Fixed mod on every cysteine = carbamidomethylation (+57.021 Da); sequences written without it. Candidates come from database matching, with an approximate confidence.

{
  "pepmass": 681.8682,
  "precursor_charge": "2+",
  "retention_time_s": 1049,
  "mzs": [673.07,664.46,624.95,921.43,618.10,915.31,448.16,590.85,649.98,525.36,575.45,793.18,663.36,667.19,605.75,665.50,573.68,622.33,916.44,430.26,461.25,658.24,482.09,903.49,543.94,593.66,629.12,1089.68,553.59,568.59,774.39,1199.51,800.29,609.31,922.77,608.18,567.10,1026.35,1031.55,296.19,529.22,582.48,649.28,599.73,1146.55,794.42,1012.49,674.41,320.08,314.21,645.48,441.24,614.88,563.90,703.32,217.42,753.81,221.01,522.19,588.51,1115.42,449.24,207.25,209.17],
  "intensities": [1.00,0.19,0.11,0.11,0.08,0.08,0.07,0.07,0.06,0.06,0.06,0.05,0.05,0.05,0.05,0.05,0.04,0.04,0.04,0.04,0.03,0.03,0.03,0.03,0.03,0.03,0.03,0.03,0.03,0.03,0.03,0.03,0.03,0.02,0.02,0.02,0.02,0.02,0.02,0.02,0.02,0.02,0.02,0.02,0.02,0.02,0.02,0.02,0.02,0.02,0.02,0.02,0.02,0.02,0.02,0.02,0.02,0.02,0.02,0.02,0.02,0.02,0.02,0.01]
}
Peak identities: 448.16 [y4], 664.46 [y6 +TD], 793.18 [y7 +E], 921.43 [y8 +K], 461.25 [y8^2], 525.36 [y9^2 +K], 800.29 [b7], 915.31 [b8 +D], 430.26 [y4-H2O], 903.49 [y8-H2O], 1031.55 [y9-H2O], 296.19 [b3-H2O], 1026.35 [b9-H2O], 1199.51 [b11-NH3], 673.07 [parent-H2O^2], 449.24 [y4 isotope], 665.50 [y6 isotope], 916.44 [b8 isotope]
Peptide call: EALKKETDEATK (firm)
Mods: none
Formula: C57H99N15O23
Matched intensity: 57%
Cleavages seen: 6 of 11
Precursor neutral mass: 1361.722 Da
Order not shown by the fragments: E1-L3, E9-K12

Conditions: Conditions of this sample: organism: Azotobacter chroococcum; strain: NCIMB 8003; material: cells. Proteins were cut into peptides with trypsin. Peptides were fragmented with CID and the spectra were recorded on Orbitrap Fusion. Fragment m/z values are accurate only to about 0.5.